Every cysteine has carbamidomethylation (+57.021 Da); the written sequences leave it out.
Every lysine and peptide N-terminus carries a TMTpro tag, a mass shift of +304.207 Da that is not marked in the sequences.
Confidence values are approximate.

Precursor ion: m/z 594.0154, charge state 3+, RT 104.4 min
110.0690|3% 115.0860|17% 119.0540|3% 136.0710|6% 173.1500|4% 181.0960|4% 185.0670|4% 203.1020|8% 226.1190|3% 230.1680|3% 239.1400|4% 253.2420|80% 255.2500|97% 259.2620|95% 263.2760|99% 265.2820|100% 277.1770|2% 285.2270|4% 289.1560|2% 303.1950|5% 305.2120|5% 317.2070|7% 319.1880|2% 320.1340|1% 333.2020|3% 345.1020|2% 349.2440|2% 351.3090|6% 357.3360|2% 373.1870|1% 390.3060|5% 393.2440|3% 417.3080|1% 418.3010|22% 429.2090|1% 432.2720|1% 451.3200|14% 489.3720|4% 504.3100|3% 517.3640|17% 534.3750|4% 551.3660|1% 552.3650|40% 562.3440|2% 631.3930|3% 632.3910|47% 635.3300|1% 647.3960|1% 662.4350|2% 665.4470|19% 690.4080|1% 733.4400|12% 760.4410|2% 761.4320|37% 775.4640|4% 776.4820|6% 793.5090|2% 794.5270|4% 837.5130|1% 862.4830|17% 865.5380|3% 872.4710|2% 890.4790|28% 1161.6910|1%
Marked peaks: 451.3200: y1+ +K, 552.3650: y2+ +T, 665.4470: y3+ +L, 793.5090: y4+ +Q, 418.3010: b1+ +L, 517.3640: b2+ +V, 632.3910: b3+ +D, 761.4320: b4+ +E, 890.4790: b5+ +E, 776.4820: y4-NH3+, 872.4710: b5-H2O+, 390.3060: a1+, 489.3720: a2+, 733.4400: a4+, 862.4830: a5+, 305.2120: tag ion
Best hit: LVDEEPQLTK
Confidence: near certain
Next best: -
Molecular formula: C67[13C]14H136N14[15N]4O25
Share of listed intensity explained: 31%
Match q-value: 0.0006
Precursor neutral mass: 1779.024 Da

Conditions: In terms of species, the sample is from Cricetulus griseus. The sample: run type: fraction series; strain: CHO-K1 GS; material: cells; extract: tryptic peptides, high pH reversed-phase fraction; fraction: fraction 2. The peptides come from proteins digested with trypsin. What were the spectra measured on? timsTOF Pro.